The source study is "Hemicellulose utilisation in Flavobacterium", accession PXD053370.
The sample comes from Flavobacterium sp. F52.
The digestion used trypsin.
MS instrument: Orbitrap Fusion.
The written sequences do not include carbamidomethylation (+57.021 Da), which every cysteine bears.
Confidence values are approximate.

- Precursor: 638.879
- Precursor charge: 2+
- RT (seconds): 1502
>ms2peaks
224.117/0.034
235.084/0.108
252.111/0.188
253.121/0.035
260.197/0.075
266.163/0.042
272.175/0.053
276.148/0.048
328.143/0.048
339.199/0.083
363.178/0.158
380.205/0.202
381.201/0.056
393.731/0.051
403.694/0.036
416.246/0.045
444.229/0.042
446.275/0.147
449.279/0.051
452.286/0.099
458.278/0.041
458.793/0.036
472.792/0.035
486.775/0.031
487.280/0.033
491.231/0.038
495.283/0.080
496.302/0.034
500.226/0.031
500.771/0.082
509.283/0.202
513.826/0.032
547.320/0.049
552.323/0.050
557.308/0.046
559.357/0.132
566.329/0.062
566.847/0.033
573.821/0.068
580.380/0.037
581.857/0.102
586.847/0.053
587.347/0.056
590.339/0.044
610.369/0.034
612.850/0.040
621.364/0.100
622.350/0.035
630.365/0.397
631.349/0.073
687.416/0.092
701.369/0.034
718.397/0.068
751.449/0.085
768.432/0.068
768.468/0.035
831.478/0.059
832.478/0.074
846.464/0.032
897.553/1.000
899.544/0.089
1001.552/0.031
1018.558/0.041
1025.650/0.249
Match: NHKPLQLWLK (99%)
Mods: none
Molecular formula: C61H97N17O13
Theoretical neutral mass: 1275.7452 Da
Matched intensity: 67%
Measured neutral mass: 1275.743 Da
Peak identities: 260.197 is y2, 446.275 is y3, 559.357 is y4, 687.416 is y5, 897.553 is y7, 449.279 is y7²⁺, 1025.650 is y8, 581.857 is y9²⁺, 252.111 is b2, 380.205 is b3, 590.339 is b5, 718.397 is b6, 831.478 is b7, 416.246 is b7²⁺, 509.283 is b8²⁺, 235.084 is b2-NH3, 363.178 is b3-NH3, 701.369 is b6-NH3, 500.771 is b8-NH3²⁺, 557.308 is b9-NH3²⁺, 224.117 is a2, 630.365 is p-NH3²⁺, 339.199 is int. PLQ, 452.286 is int. PLQL, 751.449 is int. PLQLWL